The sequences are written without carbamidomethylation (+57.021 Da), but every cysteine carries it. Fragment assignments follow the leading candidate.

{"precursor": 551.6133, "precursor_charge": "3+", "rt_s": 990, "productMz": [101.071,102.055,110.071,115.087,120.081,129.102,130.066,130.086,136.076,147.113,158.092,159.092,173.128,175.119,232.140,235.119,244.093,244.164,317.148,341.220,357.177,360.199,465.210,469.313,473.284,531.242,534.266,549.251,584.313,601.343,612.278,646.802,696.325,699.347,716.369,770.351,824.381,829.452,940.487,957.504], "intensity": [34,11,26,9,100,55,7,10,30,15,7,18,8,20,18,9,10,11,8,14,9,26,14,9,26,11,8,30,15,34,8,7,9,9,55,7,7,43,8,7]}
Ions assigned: y1 = 175.119, y2 = 232.140, y3 = 360.199, y4 = 473.284, y5 = 601.343, y6 = 716.369, y7 = 829.452, y8 = 957.504, b4 = 549.251, b5 = 696.325, b6 = 824.381, y1-NH3 = 158.092, y5-NH3 = 584.313, y6-NH3 = 699.347, y8-NH3 = 940.487, b4-H2O = 531.242, DQ internal = 244.093, QLD internal = 357.177, Imm-Q = 101.071, Imm-F = 120.081
Matches:
1) K[Hex]GSNFQLDQLQGR: tentative
Observed mass: 1651.818 Da

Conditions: Proteolysis: trypsin. What were the spectra measured on? Orbitrap Exploris 480.